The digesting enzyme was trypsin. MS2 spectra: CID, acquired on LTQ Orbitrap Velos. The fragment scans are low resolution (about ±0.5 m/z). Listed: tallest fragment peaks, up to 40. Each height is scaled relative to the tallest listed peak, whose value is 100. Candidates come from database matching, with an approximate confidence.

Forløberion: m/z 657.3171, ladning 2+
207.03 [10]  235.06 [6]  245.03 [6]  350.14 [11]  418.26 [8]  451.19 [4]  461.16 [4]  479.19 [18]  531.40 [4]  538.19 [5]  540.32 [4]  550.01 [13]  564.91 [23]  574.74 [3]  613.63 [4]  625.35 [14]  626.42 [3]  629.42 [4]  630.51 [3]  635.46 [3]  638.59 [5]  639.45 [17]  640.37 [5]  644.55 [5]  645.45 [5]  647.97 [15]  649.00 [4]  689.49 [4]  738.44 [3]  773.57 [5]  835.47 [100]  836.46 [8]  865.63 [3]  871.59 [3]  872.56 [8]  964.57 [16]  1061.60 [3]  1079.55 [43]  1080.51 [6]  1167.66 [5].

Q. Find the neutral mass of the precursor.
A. From (m/z − 1.00728) × 2 we get 1312.620 Da.

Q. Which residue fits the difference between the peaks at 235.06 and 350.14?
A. The spacing comes out at 115.08. That corresponds to aspartate (D), residue mass 115.03.

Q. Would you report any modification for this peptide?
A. No modifications to list.

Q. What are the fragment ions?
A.
* 538.19 = y4
* 625.35 = y5
* 738.44 = y6
* 835.47 = y7
* 418.26 = y7++
* 964.57 = y8
* 1079.55 = y9
* 540.32 = y9++
* 235.06 = b2
* 350.14 = b3
* 479.19 = b4
* 1167.66 = b10
* 1061.60 = y9-H2O
* 461.16 = b4-H2O
* 207.03 = a2
* 451.19 = a4
* 626.42 = y5 isotope
* 836.46 = y7 isotope
* 1080.51 = y9 isotope

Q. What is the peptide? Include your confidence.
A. SFDEPISDYLK
Confidence: near certain

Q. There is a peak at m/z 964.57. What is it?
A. The peak at m/z 964.57 is assigned to y8, which represents the last 8 residues (EPISDYLK), charge 1+.

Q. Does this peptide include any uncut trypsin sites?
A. None were missed.

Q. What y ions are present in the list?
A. y4, y5, y6, y7, y8 and y9.

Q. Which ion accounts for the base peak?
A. The peak at m/z 835.47 is assigned to y7, which represents the last 7 residues (PISDYLK), charge 1+.